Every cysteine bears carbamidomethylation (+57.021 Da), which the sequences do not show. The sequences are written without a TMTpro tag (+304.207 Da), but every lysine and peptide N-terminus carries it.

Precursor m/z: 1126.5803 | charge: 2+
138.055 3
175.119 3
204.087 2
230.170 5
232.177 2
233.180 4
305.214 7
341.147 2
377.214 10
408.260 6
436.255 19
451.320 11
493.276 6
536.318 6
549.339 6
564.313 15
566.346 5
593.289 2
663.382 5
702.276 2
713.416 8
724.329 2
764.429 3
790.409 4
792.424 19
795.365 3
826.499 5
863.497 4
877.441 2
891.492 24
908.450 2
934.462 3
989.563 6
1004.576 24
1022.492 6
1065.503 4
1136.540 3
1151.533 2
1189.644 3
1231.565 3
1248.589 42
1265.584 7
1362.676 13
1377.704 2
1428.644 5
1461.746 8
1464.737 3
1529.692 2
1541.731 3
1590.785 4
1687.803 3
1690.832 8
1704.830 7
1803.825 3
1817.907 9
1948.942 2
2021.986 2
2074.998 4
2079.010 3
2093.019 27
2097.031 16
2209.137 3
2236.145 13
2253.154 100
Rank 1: MLNEVIPENLAMTDTTR [0.99]
Monoisotopic mass: 2251.1513 Da
Intensity explained: 36%
Backbone bonds with an ion: 14 of 16
Organism: Rattus norvegicus
Cleavage: one end was not made by the enzyme
Explained peaks: y_11 1248.589; b_5 891.492; b_6 1004.576; b_1 436.255; b_4 792.424; y_3 377.214; whole tag 305.214; b_2 549.339; a_1 408.260; y_9 1022.492; b_3 663.382; a_5 863.497; a_4 764.429; y_1 175.119; y_11-NH3 1231.565; y_7 795.365; y_8 908.450; internal PEN 341.147; y_6 724.329; y_5 593.289; y_10 1151.533

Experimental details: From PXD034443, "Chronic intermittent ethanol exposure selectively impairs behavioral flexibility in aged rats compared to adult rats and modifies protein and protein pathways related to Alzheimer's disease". Sample source (organism): Rattus norvegicus. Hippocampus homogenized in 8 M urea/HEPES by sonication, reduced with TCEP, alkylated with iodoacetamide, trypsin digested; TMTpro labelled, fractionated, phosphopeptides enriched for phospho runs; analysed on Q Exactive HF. Recorded for this sample: material: hippocampus; time: aged (70 weeks old at start); tmt mix: ethanol gavage and water gavage rats; fraction: 1. Digested with trypsin. The measurements were made on Q Exactive HF.